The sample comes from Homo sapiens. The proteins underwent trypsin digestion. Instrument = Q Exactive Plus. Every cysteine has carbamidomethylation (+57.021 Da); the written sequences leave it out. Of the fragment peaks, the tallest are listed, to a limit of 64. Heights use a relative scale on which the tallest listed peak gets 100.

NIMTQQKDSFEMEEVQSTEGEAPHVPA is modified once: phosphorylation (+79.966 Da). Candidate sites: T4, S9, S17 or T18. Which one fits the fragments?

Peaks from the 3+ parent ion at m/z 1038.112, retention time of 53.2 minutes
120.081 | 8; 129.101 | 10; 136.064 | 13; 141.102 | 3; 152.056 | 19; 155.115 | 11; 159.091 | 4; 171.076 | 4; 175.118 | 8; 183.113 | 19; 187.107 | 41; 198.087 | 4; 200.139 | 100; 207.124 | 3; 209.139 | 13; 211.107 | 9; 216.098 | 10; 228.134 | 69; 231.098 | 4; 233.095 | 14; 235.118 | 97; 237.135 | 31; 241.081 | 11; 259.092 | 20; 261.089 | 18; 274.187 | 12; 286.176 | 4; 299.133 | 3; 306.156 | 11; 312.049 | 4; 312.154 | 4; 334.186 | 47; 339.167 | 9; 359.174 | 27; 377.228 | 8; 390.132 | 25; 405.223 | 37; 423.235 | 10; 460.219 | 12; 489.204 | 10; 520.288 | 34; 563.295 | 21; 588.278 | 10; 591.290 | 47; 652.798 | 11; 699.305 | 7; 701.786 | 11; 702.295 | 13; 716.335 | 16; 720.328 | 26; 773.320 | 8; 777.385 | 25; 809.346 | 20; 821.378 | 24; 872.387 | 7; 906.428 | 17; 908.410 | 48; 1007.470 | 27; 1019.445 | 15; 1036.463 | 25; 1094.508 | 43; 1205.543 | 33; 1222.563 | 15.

b4 at 460.219 and b6 at 716.335 will fit S9 but will not fit T4. Ion(s) b11 2+ at 701.786, y11 at 1094.508 and y12 at 1222.563: match for S9, no match for S17. The fragment evidence, y10 at 1007.470, y11 at 1094.508 and y12 at 1222.563, agrees with S9 but not with T18. Localized to S9: NIMTQQKDS[Phospho]FEMEEVQSTEGEAPHVPA.

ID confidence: very high
Ion assignments:
mz,ion
200.139,a2
235.118,internal PH
228.134,b2
334.186,internal PHV
1094.508,y11
187.107,y2
405.223,y4-H2O
520.288,y5
1205.543,y12-NH3
237.135,internal HV
359.174,b3
1007.470,y10
777.385,y8
390.132,internal EME
259.092,internal EE
261.089,internal EM
906.428,y9
716.335,b6
1222.563,y12
233.095,internal MT
209.139,internal HV-CO
460.219,b4
652.798,b11-H3PO4 2+
241.081,internal EE-H2O
306.156,internal APH
701.786,b11 2+
588.278,b5
216.098,internal QS
423.235,y4
211.107,b2-NH3
120.081,Imm-F
699.305,b6-NH3
286.176,y3
198.087,internal QS-H2O
231.098,internal TE
207.124,internal PH-CO